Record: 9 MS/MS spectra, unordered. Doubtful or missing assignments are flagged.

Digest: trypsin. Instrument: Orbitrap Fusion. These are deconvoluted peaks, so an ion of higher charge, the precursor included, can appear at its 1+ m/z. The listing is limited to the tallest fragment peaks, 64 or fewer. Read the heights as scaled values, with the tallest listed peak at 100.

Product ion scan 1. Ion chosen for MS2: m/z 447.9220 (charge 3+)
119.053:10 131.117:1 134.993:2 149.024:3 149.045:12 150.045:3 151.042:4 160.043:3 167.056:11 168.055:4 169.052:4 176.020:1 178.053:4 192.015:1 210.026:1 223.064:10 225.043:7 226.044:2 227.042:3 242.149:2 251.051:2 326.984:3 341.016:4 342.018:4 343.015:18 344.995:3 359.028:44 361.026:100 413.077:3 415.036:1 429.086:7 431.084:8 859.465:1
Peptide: AGLLQSFDHLLK - 0.60
Matched peaks: b_3 at 242.149; y_7 at 859.465

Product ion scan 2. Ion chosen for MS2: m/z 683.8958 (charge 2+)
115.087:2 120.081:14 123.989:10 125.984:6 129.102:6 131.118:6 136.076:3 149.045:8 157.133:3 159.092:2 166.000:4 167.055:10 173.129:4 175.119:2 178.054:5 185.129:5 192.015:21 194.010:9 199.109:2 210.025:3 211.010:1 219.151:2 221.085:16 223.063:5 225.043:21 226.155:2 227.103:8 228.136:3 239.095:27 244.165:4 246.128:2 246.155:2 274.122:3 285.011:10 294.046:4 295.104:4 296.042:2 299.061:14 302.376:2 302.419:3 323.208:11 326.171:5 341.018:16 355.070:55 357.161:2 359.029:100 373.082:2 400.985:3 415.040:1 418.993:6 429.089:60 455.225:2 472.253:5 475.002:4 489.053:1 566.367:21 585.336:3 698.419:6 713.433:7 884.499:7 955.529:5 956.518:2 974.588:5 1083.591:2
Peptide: LAVQAWLLPEAR - 0.90
Matched peaks: a_2 at 157.133; W immonium at 159.092; y_1 at 175.119; b_2 at 185.129; y_2 at 246.155; y_4-NH3 at 455.225; y_4 at 472.253; y_5 at 585.336; y_6 at 698.419; y_7 at 884.499; y_8 at 955.529; b_9-H2O at 974.588; y_9 at 1083.591

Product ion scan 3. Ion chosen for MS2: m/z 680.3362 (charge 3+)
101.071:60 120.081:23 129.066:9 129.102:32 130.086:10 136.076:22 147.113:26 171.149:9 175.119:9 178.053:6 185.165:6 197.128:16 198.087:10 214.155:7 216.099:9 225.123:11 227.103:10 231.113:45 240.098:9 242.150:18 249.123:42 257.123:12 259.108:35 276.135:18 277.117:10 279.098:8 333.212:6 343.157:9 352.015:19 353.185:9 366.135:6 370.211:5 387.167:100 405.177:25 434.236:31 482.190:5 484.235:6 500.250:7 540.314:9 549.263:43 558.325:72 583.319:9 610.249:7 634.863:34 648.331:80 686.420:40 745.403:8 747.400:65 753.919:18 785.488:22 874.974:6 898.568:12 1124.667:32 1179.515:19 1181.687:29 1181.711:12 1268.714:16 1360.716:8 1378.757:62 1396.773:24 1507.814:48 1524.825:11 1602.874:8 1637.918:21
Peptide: YDSIKVEDDNIVVDSATR - 0.90
Matched peaks: Y immonium at 136.076; y_1 at 175.119; b_2 at 279.098; y_4 at 434.236; y_5 at 549.263; y_6 at 648.331; y_7 at 747.400; b_10 at 1179.515

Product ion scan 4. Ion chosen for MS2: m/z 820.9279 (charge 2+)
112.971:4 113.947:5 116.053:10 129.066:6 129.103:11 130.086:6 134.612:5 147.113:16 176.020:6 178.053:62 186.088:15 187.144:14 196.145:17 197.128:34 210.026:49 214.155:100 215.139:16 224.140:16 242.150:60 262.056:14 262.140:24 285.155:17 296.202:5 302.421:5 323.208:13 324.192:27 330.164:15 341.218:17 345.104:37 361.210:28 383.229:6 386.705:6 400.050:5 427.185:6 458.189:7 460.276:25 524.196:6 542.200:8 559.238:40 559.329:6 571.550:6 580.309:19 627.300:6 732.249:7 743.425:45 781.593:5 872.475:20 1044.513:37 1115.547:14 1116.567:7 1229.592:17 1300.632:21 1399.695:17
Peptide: QIVANAGDEPSVVVDK - 0.99
Matched peaks: int(AG) at 129.066; y_1-H2O at 129.103; y_1-NH3 at 130.086; y_1 at 147.113; int(AN) at 186.088; a_2 at 214.155; b_2-H2O at 224.140; b_2 at 242.150; y_2 at 262.140; int(VAN) at 285.155; b_3-H2O at 323.208; b_3-NH3 at 324.192; b_3 at 341.218; y_3 at 361.210; int(PSVV) at 383.229; y_4 at 460.276; b_6-NH3 at 580.309; y_7 at 743.425; y_8 at 872.475; y_10 at 1044.513; y_11 at 1115.547; y_12 at 1229.592; y_13 at 1300.632; y_14 at 1399.695

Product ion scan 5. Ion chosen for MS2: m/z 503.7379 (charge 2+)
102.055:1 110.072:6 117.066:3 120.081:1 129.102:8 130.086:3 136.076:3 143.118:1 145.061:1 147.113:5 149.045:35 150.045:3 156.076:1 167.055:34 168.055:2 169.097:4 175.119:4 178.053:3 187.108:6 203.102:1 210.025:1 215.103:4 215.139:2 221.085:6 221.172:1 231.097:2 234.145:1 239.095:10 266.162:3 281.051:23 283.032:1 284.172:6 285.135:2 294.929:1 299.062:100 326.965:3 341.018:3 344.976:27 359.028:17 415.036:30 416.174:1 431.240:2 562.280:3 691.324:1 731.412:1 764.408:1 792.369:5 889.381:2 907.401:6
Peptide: VDTEMFHK - 0.90
Matched peaks: E immonium at 102.055; H immonium at 110.072; F immonium at 120.081; y_1-H2O at 129.102; y_1-NH3 at 130.086; y_1 at 147.113; a_2 at 187.108; b_2 at 215.103; y_2-H2O at 266.162; y_2 at 284.172; y_3 at 431.240; y_4 at 562.280; y_5 at 691.324; y_6 at 792.369; y_7-H2O at 889.381; y_7 at 907.401

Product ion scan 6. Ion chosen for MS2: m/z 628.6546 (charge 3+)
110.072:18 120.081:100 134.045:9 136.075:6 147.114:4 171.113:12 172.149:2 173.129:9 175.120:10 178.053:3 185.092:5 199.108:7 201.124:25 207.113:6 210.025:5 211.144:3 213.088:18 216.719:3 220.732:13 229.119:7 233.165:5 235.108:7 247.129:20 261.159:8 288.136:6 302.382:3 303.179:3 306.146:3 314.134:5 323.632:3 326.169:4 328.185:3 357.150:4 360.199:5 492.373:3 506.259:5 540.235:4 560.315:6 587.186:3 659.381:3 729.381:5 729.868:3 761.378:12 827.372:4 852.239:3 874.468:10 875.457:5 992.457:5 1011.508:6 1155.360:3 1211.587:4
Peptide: TPDLFVAEHLDELTGAR - 0.99
Matched peaks: H immonium at 110.072; F immonium at 120.081; a_2 at 171.113; y_1 at 175.120; int(PD-CO) at 185.092; b_2 at 199.108; int(DL-CO) at 201.124; int(PD) at 213.088; int(DL) at 229.119; int(LF-CO) at 233.165; int(LF) at 261.159; y_3 at 303.179; b_3 at 314.134; int(PDL) at 326.169; y_9^2+ at 506.259; y_13^2+ at 729.381; y_7 at 761.378; y_8 at 874.468; y_9 at 1011.508; y_11 at 1211.587

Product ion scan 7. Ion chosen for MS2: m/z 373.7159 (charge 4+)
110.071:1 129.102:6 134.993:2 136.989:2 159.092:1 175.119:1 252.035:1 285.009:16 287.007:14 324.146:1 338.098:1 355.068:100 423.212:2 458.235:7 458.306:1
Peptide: VWHVVATLKPGER - 0.90
Matched peaks: H immonium at 110.071; W immonium at 159.092; y_1 at 175.119; b_3 at 423.212; y_4 at 458.235

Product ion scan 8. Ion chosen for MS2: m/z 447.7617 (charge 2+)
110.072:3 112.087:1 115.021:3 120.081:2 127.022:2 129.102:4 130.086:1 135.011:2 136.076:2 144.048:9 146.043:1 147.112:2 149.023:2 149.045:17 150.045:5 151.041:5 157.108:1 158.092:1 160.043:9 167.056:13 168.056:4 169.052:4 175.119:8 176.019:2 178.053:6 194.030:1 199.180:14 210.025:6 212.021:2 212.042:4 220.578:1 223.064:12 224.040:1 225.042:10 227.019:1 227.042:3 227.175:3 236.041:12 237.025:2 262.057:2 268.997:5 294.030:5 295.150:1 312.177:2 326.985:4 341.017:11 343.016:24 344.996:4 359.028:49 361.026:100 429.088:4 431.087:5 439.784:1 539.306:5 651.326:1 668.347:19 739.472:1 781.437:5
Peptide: LLENIHR - 0.90
Matched peaks: H immonium at 110.072; R-NH3 immonium at 112.087; y_1-H2O at 157.108; y_1-NH3 at 158.092; y_1 at 175.119; a_2 at 199.180; b_2 at 227.175; y_2-NH3 at 295.150; y_2 at 312.177; y_4 at 539.306; y_5-NH3 at 651.326; y_5 at 668.347; y_6 at 781.437

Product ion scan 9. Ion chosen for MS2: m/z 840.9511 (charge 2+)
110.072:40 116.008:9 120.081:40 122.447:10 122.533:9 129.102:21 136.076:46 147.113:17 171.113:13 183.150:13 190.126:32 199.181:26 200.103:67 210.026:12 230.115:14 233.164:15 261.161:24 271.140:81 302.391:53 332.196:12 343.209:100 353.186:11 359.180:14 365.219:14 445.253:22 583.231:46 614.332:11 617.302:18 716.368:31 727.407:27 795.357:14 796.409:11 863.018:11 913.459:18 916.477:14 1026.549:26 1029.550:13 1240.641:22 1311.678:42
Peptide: AQAVADVLADLGVDPAR - 0.99
Matched peaks: b_2 at 200.103; b_3 at 271.140; y_3 at 343.209; b_4-NH3 at 353.186; y_6 at 614.332; y_7 at 727.407; y_9 at 913.459; y_10 at 1026.549; y_12 at 1240.641; y_13 at 1311.678